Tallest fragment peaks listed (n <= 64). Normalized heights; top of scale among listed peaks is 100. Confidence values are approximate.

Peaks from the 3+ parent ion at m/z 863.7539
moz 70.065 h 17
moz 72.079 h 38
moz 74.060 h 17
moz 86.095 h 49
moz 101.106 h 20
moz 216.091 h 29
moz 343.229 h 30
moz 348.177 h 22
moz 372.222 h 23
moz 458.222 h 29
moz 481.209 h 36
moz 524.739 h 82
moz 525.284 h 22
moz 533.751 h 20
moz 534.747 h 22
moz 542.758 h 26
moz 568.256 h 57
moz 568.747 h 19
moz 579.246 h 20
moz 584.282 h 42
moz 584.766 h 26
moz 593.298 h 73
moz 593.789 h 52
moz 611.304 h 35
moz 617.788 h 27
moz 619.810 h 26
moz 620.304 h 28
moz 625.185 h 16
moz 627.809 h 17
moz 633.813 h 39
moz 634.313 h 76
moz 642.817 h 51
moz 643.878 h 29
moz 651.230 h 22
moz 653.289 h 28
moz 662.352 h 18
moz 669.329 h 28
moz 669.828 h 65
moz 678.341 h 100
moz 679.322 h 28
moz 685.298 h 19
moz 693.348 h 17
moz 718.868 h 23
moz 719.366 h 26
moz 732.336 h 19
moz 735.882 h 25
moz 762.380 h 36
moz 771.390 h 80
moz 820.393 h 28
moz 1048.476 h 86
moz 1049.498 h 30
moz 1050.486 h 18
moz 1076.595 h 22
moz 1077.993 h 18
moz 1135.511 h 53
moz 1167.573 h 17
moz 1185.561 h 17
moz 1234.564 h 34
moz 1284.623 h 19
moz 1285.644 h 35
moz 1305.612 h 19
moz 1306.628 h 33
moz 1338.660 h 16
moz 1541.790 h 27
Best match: NTLAGHGGYVNTVAVSPDGSLC[Carbamidomethyl]ASGGK, probability 90%
Modified residues: carbamidomethylation on C22 | Precursor mass error: +4.2 ppm | Matched intensity: 59% | Bond coverage: 8 of 26 | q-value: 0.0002 | Protein: RACK1-like protein (A0A192GQJ1) | Measured neutral mass: 2588.240 Da
Annotated peaks: imm(P) at 70.065, imm(V) at 72.079, y1(2+) at 74.060, imm(L/I) at 86.095, imm(K) at 101.106, y11(2+) at 524.739, b11-H2O(2+) at 533.751, b11(2+) at 542.758, y12(2+) at 568.256, y6 at 579.246, b12-H2O(2+) at 584.282, b12-NH3(2+) at 584.766, y13(2+) at 617.788, b13-H2O(2+) at 633.813, b13-NH3(2+) at 634.313, b13(2+) at 642.817, b14-H2O(2+) at 669.329, b14-NH3(2+) at 669.828, b14(2+) at 678.341, b15-H2O(2+) at 718.868, b15-NH3(2+) at 719.366, b16-H2O(2+) at 762.380, b16(2+) at 771.390, y11 at 1048.476, y12 at 1135.511, b12-H2O at 1167.573, b12 at 1185.561, y13 at 1234.564, b13 at 1284.623, y14 at 1305.612, b14-NH3 at 1338.660, b16 at 1541.790

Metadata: Origin (species): Morus alba. Conditions of this sample: material: suspension culture cells; extract: total protein, phenol extraction, tryptic digest; time: 72 h. Enzyme: trypsin. MS instrument: 6550 iFunnel Q-TOF LC/MS | fragmentation: CID.